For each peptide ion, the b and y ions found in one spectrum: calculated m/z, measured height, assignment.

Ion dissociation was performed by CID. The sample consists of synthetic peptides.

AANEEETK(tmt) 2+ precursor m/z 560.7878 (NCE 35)
257.124 10 b3
368.208 3 y4 2+
376.276 83 y1
386.167 17 b4
477.323 99 y2
489.751 62 y6 2+
515.210 49 b5
525.269 29 y7 2+
606.366 100 y3
644.252 39 b6
735.409 57 y4
745.300 28 b7
864.451 28 y5
978.494 1 y6

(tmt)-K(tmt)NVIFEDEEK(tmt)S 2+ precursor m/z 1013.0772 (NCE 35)
463.308 13 y2
530.850 2 b5 2+
587.428 12 b1
592.350 8 y3
595.371 1 b6 2+
652.884 7 b7 2+
701.471 15 b2
717.406 2 b8 2+
721.393 37 y4
781.927 3 b9 2+
800.539 19 b3
836.420 13 y5
913.624 27 b4
960.556 100 b10 2+
965.462 7 y6
1060.692 8 b5
1112.531 20 y7
1189.734 13 b6
1225.615 19 y8
1304.761 51 b7
1324.683 5 y9
1433.804 9 b8
1438.726 13 y10
1562.847 12 b9

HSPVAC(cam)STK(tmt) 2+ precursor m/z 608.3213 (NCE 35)
211.113 1 b4 2+
225.098 29 b2
246.632 2 b5 2+
322.151 1 b3
326.647 3 b6 2+
370.163 1 b7 2+
376.276 14 y1
398.215 3 y5 2+
421.219 9 b4
477.323 7 y2
492.257 3 b5
496.276 54 y7 2+
539.792 39 y8 2+
564.355 25 y3
652.287 2 b6
724.386 19 y4
739.319 4 b7
795.423 21 y5
840.367 3 b8
894.492 4 y6
991.544 100 y7
1078.576 5 y8

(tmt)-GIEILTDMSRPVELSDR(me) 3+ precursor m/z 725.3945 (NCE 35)
287.192 3 b1
304.162 1 y2
391.194 1 y3
400.276 4 b2
415.224 2 y7 2+
493.275 2 y8 2+
504.278 12 y4
529.318 16 b3
536.791 2 y9 2+
602.311 91 y10 2+
633.320 4 y5
642.402 16 b4
659.825 9 y11 2+
673.371 10 b10 2+
710.348 11 y12 2+
732.389 3 y6
755.486 12 b5
766.891 2 y13 2+
771.432 4 b12 2+
823.433 9 y14 2+
829.441 33 y7
835.953 25 b13 2+
856.534 6 b6
887.954 3 y15 2+
892.495 6 b14 2+
936.011 2 b15 2+
944.496 6 y16 2+
971.561 46 b7
985.543 4 y8
993.524 100 b16 2+
1072.575 1 y9
1102.602 2 b8
1189.634 2 b9
1345.735 1 b10

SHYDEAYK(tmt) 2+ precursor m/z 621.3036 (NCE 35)
225.098 42 b2
370.213 12 y4 2+
376.276 44 y1
388.162 30 b3
427.727 2 y5 2+
433.669 3 b7 2+
503.188 38 b4
509.258 3 y6 2+
539.339 64 y2
577.788 29 y7 2+
610.376 52 y3
632.231 24 b5
703.268 34 b6
739.419 28 y4
854.446 57 y5
866.332 28 b7
1017.509 100 y6

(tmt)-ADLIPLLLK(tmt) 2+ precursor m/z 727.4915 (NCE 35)
301.207 1 b1
376.276 23 y1
416.234 32 b2
489.360 13 y2
529.318 37 b3
577.392 5 y8 2+
642.402 64 b4
715.528 5 y4
812.581 100 y5
852.539 6 b6
925.665 12 y6
965.623 6 b7
1038.749 17 y7
1078.707 8 b8
1153.776 9 y8

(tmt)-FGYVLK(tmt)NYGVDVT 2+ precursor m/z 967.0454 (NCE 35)
377.239 1 b1
434.260 1 b2
583.871 4 b6 2+
597.323 3 b3
640.892 8 b7 2+
696.392 4 b4
722.424 9 b8 2+
750.934 12 b9 2+
800.469 12 b10 2+
809.476 4 b5
857.982 100 b11 2+
907.516 33 b12 2+
1124.615 3 y8
1166.734 3 b6
1237.699 3 y9
1280.777 1 b7
1336.767 2 y10
1443.840 1 b8
1556.852 2 y12

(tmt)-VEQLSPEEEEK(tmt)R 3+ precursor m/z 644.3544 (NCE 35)
266.692 84 y2 2+
329.239 23 b1
331.213 39 y3 2+
395.735 45 y4 2+
458.281 39 b2
460.256 100 y5 2+
532.377 19 y2
573.304 75 y7 2+
586.340 52 b3
616.820 86 y8 2+
661.419 16 y3
673.362 30 y9 2+
699.424 53 b4
737.391 28 y10 2+
786.456 97 b5
790.462 9 y4
801.912 89 y11 2+
878.972 91 b11 2+
883.509 5 b6
919.505 5 y5
1012.551 34 b7
1141.594 22 b8
1145.600 17 y7
1232.632 8 y8
1270.636 8 b9
1345.716 3 y9
1399.679 20 b10

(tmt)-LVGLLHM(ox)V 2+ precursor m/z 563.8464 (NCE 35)
265.122 15 y2
343.254 5 b1
402.181 18 y3
431.789 81 b6 2+
442.323 5 b2
499.344 2 b3
505.307 100 b7 2+
515.265 16 y4
612.428 18 b4
685.370 2 y6
725.512 60 b5
784.439 4 y7
862.571 27 b6

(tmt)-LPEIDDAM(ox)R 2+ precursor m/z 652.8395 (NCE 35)
343.254 75 b1
393.191 50 y3
508.218 50 y4
569.350 25 b3
736.329 12 y6
797.461 75 b5
912.488 88 b6
962.425 100 y8

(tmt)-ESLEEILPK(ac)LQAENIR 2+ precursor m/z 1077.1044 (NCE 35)
359.213 4 b1
402.246 3 y3
446.245 5 b2
531.289 4 y4
559.329 6 b3
602.326 4 y5
688.371 18 b4
712.416 1 b10 2+
730.384 5 y6
817.414 42 b5
843.468 7 y7
930.498 53 b6
1013.574 3 y8
1043.582 65 b7
1110.627 100 y9
1223.711 36 y10
1310.740 4 b9
1336.795 16 y11
1423.825 4 b10
1465.837 15 y12
1551.883 2 b11
1594.880 8 y13
1622.920 1 b12
1707.964 3 y14
1751.963 2 b13
1794.996 6 y15
1979.090 2 b15